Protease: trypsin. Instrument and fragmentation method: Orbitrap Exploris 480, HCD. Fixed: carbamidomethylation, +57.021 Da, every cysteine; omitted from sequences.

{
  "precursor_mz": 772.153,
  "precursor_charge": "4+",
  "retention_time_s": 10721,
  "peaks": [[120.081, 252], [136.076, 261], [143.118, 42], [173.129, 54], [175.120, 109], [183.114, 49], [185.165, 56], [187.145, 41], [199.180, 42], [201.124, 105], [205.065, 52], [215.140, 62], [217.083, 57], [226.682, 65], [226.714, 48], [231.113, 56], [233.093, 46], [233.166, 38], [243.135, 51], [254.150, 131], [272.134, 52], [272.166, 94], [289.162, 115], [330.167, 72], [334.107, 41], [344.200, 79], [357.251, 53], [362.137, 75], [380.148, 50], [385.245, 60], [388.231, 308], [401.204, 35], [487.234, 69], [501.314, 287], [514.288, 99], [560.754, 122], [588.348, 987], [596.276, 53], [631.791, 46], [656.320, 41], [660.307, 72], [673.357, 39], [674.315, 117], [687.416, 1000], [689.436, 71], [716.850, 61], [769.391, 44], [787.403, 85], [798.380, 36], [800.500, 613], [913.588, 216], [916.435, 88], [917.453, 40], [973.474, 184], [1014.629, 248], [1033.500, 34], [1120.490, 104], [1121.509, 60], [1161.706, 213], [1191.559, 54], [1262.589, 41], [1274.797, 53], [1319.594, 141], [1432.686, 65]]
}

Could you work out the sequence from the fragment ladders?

Charge 4+ and m/z 772.153 put the neutral mass of the precursor at 3084.583 Da.

The y ladder begins at 19.018 (water plus a proton) and is read from the C-terminus:
y1 175.120: +156.102 = R
y2 289.162: +114.042 = N
y3 388.231: +99.069 = V
y4 501.314: +113.083 = L/I
y5 588.348: +87.034 = S
y6 687.416: +99.068 = V
y7 800.500: +113.084 = L/I
y8 913.588: +113.088 = L/I
y9 1014.629: +101.041 = T
y10 1161.706: +147.077 = F
y11 1274.797: +113.091 = L/I
Remaining mass between the last y ion and MH+: 1810.79 = an unread stretch

Start at 1.007 (a proton) and follow the b series from the N-terminus:
b2 201.124: +200.117 = a mass that would fit L/I + S, or T + V
b4 385.245: +184.121 = a mass that would fit A + L/I
b5 514.288: +129.043 = E
b6 674.315: +160.027 = C(+57.02)
b7 787.403: +113.088 = L/I
b8 916.435: +129.032 = E
b9 973.474: +57.039 = G
b10 1120.490: +147.016 = M(+15.99)
b? 1319.594: +199.104 = a mass that would fit A + Q
b? 1432.686: +113.092 = L/I

The complement of y 1274.797 lies 379.11 from b 1432.686: an unread stretch

Reading, N- to C-terminus: [200.117 Da][184.121 Da]ECLEGM(+15.99)[199.104 Da]L[379.11 Da]LFTLLVSLVNR (unresolved stretches are given as masses). Read L as L or I.

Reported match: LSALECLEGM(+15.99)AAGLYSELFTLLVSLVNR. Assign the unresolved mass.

200.117 Da is LS, whose residues add up to 200.116.
184.121 Da is AL, whose residues add up to 184.121.
199.104 Da is AAG, whose residues add up to 199.096.
379.11 Da is YSE, whose residues add up to 379.138.
The peptide's calculated mass is 3084.588 Da.

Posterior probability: 99%
Peak assignments: 175.120: y1, 289.162: y2, 388.231: y3, 501.314: y4, 588.348: y5, 687.416: y6, 800.500: y7, 913.588: y8, 1014.629: y9, 1161.706: y10, 1274.797: y11, 201.124: b2, 385.245: b4, 514.288: b5, 674.315: b6, 787.403: b7, 916.435: b8, 973.474: b9, 1120.490: b10, 1191.559: b11, 1262.589: b12, 1319.594: b13, 1432.686: b14, 272.134: y2-NH3, 183.114: b2-H2O, 254.150: b3-H2O, 769.391: b7-H2O, 173.129: a2, 357.251: a4, 187.145: internal-TL-CO, 205.065: internal-GM(+15.99), 215.140: internal-TL, 217.083: internal-SE, 243.135: internal-LE, 330.167: internal-SEL, 334.107: internal-EGM(+15.99), 362.137: internal-YSE-H2O, 380.148: internal-YSE, 401.204: internal-SALE, 120.081: immonium F, 136.076: immonium Y